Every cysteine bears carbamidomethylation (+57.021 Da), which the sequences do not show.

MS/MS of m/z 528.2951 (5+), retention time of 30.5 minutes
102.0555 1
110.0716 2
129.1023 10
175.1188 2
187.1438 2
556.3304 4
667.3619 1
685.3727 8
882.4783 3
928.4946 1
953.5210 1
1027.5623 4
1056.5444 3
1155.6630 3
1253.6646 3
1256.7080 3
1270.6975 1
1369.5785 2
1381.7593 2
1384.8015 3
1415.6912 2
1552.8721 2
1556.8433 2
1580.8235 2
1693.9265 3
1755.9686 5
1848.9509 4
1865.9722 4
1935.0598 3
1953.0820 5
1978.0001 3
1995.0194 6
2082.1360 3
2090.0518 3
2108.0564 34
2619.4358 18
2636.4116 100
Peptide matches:
1. PKRKAEGDAKGDKTKVKDEPQRR (99%)
PTMs: none; Precursor mass error: -3.0 ppm; Bonds covered: 12 of 22; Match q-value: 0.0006; Protein: Non-histone chromosomal protein HMG-17 (Hmgn2, P09602); Taxon: Mus musculus
Peak labels:
m/z 102.06: imm E
m/z 175.12: y1
m/z 556.33: y4
m/z 667.36: y5-H2O
m/z 685.37: y5
m/z 882.48: b8
m/z 928.49: y7
m/z 953.52: b9
m/z 1027.56: y8
m/z 1155.66: y9
m/z 1253.66: b12
m/z 1256.71: y10
m/z 1270.70: y22++
m/z 1381.76: b13
m/z 1384.80: y11
m/z 1556.84: y13
m/z 1755.97: y15
m/z 1935.06: b18-H2O
m/z 1953.08: b18
m/z 2082.14: b19

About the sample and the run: The biological material was derived from Mus musculus. These peptides were analyzed without prior protease digestion. For these measurements the instrument was Q Exactive.